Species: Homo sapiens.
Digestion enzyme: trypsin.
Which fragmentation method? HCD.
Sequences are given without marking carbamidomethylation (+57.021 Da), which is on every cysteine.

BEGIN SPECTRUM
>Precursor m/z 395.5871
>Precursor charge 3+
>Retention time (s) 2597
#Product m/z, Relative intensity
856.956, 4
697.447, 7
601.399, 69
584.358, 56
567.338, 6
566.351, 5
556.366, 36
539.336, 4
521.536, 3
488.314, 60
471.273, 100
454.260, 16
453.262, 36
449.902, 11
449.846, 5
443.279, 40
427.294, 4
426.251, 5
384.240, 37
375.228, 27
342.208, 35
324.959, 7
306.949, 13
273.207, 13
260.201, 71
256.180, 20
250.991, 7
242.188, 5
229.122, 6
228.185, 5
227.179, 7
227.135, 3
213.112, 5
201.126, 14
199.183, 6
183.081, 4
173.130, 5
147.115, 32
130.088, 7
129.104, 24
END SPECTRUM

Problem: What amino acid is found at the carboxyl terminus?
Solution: Lysine, K.

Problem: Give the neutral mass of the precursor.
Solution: 1183.739 Da = 3 × (m/z − 1.00728).

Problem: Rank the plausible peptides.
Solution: RVQSLILDLK
Posterior probability: 99%
Alternative assignments: none found

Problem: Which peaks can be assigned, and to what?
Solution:
- y1-18, 129.10
- y1-17, 130.09
- y1, 147.12
- internal SL-28, 173.13
- internal LI-28, 199.18
- internal SL, 201.13
- b4-18^2+, 227.14
- internal LI, 227.18
- a2, 228.19
- internal LD, 229.12
- y2-18, 242.19
- b2, 256.18
- y2, 260.20
- internal ILD, 342.21
- y3, 375.23
- b3, 384.24
- internal SLIL, 427.29
- a4, 443.28
- b4-18, 453.26
- b4, 471.27
- y4, 488.31
- a5, 556.37
- b5-18, 566.35
- b5-17, 567.34
- b5, 584.36
- y5, 601.40
- b6, 697.45

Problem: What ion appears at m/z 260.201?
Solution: m/z: 260.201 | Ion: y2 | Description: the last 2 residues (LK), charge 1+

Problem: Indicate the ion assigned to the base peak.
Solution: mz=471.273; ion=b4; description=the first 4 residues (RVQS), charge 1+